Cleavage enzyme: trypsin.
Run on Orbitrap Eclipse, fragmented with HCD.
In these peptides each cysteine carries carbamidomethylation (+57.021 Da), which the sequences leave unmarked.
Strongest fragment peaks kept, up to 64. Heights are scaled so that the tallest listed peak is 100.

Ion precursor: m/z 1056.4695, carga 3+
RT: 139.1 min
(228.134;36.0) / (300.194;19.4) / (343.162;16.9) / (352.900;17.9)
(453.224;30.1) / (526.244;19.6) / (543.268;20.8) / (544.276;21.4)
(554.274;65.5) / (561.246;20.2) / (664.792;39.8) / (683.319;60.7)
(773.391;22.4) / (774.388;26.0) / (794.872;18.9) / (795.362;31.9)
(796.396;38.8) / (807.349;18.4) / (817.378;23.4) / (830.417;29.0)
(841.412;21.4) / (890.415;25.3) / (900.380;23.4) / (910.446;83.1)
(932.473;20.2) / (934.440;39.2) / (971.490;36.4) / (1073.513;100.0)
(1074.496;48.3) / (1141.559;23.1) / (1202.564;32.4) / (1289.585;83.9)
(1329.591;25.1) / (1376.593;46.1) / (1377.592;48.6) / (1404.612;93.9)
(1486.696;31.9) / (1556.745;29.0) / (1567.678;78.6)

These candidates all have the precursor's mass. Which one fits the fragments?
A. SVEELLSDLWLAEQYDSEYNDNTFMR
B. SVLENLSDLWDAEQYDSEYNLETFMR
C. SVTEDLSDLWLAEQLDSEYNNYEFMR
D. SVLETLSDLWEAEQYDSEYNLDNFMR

SVLENLSDLWDAEQYDSEYNLETFMR, choice B.

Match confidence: very high
Assignments: y8 = 1073.513, y11 = 1404.612, y10 = 1289.585, y7 = 910.446, y12 = 1567.678, y4 = 554.274, y5 = 683.319, y6 = 796.396, b9 = 971.490, int(NL) = 228.134, y9 = 1202.564, y3 = 453.224, b5 = 543.268, b5-NH3 = 526.244, b3 = 300.194